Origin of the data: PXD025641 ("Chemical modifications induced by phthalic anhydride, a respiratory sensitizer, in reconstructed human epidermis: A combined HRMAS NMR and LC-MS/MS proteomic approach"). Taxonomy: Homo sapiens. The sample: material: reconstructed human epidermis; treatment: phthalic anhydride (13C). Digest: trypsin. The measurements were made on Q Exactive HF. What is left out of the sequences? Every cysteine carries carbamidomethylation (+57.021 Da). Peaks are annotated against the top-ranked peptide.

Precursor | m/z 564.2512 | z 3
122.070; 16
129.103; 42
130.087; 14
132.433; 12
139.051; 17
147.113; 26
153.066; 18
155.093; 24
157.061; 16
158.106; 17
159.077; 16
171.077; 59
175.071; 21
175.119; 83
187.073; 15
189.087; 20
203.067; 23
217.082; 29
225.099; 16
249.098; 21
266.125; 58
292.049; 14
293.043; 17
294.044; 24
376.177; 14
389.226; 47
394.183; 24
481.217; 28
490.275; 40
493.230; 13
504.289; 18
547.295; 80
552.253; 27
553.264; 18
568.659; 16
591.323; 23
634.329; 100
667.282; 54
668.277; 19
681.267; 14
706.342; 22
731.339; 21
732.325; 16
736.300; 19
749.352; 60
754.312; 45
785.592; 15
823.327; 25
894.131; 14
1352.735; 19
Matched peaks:
175.119 → y1 +R
389.226 → y3 +GR(+0.98)
490.275 → y4 +T
547.295 → y5 +G
634.329 → y6 +S
749.352 → y7 +D
266.125 → b2 +HQ
394.183 → b3 +Q
481.217 → b4 +S
552.253 → b5 +A
667.282 → b6 +D
754.312 → b7 +S
731.339 → y7-18
732.325 → y7-17
249.098 → b2-17
376.177 → b3-18
736.300 → b7-18
823.327 → b8-18
157.061 → int(SS-18)
159.077 → int(SA)
171.077 → int(ST-18)
175.071 → int(SS)
187.073 → int(AD)
189.087 → int(ST)
203.067 → int(DS)
217.082 → int(TD)
Interpretation: HQQSADSSTDSGTGR(+0.98)R, probability 80%; HQQSADSSTDSGTGRR(+0.98), probability 5%
Protein match: Filaggrin (FLG, P20930) | Location: 1685-1700 | Measured neutral mass: 1689.732 Da